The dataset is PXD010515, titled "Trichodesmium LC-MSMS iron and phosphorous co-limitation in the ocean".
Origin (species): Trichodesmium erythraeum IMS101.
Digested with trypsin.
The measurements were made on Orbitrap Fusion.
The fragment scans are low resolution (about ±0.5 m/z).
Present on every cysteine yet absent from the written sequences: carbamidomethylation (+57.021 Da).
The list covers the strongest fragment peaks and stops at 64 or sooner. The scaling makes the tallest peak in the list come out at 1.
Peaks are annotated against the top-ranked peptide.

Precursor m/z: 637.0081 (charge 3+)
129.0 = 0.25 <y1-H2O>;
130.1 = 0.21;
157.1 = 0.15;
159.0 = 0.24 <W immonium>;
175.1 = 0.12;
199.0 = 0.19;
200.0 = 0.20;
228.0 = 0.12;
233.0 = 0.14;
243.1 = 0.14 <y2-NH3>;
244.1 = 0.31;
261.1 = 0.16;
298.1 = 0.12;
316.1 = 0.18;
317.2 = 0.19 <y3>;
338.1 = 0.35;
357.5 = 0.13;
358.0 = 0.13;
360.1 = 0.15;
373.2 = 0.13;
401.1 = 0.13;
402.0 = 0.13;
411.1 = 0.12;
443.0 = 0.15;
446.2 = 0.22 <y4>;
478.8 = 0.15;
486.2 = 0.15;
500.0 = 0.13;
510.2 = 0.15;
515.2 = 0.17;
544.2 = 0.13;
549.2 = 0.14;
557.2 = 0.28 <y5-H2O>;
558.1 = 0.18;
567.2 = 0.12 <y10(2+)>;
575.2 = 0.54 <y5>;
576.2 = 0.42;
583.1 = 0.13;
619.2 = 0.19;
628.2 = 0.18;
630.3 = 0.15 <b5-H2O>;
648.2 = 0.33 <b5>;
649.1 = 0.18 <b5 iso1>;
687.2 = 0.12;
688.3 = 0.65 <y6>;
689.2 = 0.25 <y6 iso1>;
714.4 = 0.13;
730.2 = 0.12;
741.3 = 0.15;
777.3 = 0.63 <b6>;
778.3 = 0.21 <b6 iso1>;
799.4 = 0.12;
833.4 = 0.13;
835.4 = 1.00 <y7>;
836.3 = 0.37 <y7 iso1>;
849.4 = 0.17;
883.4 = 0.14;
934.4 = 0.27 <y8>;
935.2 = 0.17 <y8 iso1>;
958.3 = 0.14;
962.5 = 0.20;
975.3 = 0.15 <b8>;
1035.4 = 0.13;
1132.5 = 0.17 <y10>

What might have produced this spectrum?
KYLGWEPTVFLEEGLK
Est. probability: 0.99
Other possibilities: n/a

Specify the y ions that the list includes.
y3, y4, y5, y6, y7, y8 and y10.

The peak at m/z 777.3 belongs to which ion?
The peak at m/z 777.3 is assigned to b6, which represents the first 6 residues (KYLGWE), charge 1+.